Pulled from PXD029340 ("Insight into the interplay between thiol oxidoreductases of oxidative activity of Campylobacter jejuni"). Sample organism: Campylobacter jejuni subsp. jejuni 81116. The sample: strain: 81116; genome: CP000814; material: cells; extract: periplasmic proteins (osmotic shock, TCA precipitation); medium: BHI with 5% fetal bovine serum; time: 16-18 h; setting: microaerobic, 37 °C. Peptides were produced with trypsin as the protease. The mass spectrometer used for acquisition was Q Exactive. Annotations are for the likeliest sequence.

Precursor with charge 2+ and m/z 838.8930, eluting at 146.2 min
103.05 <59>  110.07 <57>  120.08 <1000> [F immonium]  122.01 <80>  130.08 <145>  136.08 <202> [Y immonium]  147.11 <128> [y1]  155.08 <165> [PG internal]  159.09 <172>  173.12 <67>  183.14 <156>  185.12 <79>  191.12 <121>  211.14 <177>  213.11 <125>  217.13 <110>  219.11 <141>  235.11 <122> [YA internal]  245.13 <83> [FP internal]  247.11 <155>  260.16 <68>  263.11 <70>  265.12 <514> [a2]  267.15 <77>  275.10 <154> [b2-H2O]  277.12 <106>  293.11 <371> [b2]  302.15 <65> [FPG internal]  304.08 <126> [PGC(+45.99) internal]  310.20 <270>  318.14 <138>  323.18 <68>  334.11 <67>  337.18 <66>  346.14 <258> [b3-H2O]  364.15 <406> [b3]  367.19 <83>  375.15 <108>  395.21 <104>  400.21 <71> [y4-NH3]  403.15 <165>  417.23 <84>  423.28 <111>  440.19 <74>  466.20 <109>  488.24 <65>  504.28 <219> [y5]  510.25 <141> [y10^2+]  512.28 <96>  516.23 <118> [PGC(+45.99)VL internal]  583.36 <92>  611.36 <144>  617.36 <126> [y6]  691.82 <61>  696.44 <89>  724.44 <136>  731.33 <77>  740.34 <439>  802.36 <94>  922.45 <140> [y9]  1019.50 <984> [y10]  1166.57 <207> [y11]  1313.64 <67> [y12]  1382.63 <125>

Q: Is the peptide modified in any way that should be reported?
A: Yes, the peptide carries methylthio (MMTS) blocking on C8.

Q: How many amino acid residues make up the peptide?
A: It has 15 residues.

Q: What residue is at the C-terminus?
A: K (lysine).

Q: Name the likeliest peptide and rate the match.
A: EYAFFPGC(+45.99)VLSQAAK
Chance of being right: 0.99

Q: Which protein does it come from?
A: Heterodisulfide reductase subunit B (D0Y30_06235, A0A5T2BIB8), residues 4 to 18; number of other genes with the same peptide: 15.